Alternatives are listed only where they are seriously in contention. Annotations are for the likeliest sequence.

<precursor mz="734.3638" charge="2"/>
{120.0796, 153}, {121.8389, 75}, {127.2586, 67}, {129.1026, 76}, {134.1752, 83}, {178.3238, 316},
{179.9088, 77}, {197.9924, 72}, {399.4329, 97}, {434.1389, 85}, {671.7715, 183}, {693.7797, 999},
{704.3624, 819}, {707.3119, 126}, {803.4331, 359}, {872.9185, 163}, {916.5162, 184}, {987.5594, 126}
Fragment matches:
mz,ion
704.36,y6
803.43,y7 +V
916.52,y8 +L
987.56,y9 +A
129.10,y1-H2O
120.08,immonium F
Proposed sequence: FADM[Oxidation]ALVPMETVK
P(correct): 0.90
Formula: C65H106N14O20S2
Theoretical neutral mass: 1466.7149 Da
Precursor mass error: -1.3 ppm
Share of listed intensity explained: 42%
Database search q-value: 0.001
Peptide ends: one end was not made by the enzyme
Order taken from the database: F1-M4, P8-K13

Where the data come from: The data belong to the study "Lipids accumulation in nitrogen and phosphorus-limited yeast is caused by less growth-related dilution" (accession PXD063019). Species in the dataset: Yarrowia lipolytica and Rhodotorula toruloides. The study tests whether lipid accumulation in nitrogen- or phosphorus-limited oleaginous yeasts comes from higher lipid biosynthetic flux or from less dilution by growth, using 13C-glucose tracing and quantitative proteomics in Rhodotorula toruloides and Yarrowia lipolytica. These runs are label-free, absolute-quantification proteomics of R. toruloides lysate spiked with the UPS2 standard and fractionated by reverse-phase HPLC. Experimental condition: strain: IFO0880; material: cells; method: label-free data-dependent acquisition, Orbitrap Fusion Lumos. The peptides come from proteins digested with trypsin. Note that fragmentation was by HCD.